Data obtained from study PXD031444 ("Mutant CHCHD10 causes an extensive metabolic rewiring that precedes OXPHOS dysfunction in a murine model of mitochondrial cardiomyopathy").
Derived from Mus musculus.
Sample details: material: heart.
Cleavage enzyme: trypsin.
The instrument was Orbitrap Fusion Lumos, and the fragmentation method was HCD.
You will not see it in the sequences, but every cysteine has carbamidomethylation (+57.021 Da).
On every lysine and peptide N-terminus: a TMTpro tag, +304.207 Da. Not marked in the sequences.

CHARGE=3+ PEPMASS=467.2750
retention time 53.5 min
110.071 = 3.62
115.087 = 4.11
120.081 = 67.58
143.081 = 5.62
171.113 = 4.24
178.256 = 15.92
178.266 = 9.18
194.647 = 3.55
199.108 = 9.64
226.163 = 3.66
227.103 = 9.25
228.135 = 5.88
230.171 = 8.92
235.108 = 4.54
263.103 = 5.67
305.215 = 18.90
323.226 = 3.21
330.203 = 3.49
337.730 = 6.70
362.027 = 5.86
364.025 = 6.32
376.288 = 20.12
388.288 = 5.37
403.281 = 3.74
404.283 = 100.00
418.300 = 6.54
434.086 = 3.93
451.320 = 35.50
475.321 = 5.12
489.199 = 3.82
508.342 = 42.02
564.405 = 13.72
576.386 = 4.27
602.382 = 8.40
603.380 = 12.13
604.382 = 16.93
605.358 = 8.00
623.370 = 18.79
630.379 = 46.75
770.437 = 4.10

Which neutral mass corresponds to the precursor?
M = (m/z − 1.00728) × 3 = 1398.803 Da.

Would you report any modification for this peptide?
No, none.

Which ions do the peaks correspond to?
y1 +K	451.320
y1 2+	226.163
y2 +G	508.342
y3 +D	623.370
y4 +F	770.437
b1 +V	404.283
b3 +PE	630.379
y3-H2O	605.358
a1	376.288
a3	602.382
int. PE-CO	199.108
int. PE	227.103
int. FD-CO	235.108
int. FD	263.103
int. PEFD	489.199
imm. F	120.081
whole tag	305.215

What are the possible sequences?
VPEFDGK
Assignment confidence: 0.95
Lower-ranked matches: none close